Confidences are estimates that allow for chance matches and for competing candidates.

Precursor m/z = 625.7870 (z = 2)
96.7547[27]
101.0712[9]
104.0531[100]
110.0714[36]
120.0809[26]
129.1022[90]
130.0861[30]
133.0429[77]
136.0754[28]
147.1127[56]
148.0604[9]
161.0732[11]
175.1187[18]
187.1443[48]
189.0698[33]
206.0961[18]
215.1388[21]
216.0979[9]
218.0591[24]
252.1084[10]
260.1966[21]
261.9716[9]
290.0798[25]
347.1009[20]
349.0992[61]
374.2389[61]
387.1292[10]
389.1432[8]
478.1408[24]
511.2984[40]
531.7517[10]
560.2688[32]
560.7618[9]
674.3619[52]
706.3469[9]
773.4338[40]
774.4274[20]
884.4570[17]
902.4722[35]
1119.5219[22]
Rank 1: MGC[Carbamidomethyl]EVYHNLK
Conf.: 0.99
Elemental formula: C53H83N15O16S2; Error: +0.9 ppm; Intensity explained: 79%; Bond coverage: 9 of 9; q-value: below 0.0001; Protein: Enolase (TRIADDRAFT_37880, B3RZY5); Protein positions: 188-197; Order taken from the database: none
Peak identities: 104.0531 is Imm-M, 110.0714 is Imm-H, 129.1022 is y1-H2O, 130.0861 is y1-NH3, 133.0429 is Imm-C(cam), 136.0754 is Imm-Y, 147.1127 is y1, 161.0732 is a2, 189.0698 is b2, 218.0591 is GC[Carbamidomethyl] internal, 252.1084 is HN internal, 260.1966 is y2, 290.0798 is C[Carbamidomethyl]E internal, 347.1009 is GC[Carbamidomethyl]E internal, 349.0992 is b3, 374.2389 is y3, 478.1408 is b4, 511.2984 is y4, 531.7517 is y8++, 560.2688 is y9++, 674.3619 is y5, 773.4338 is y6, 884.4570 is y7-H2O, 902.4722 is y7, 1119.5219 is y9

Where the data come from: The biological material was derived from Trichoplax sp. H2. Conditions of this sample: material: whole animals. The digesting enzyme was trypsin. The fragmentation method was HCD, and the measurements were made on Q Exactive.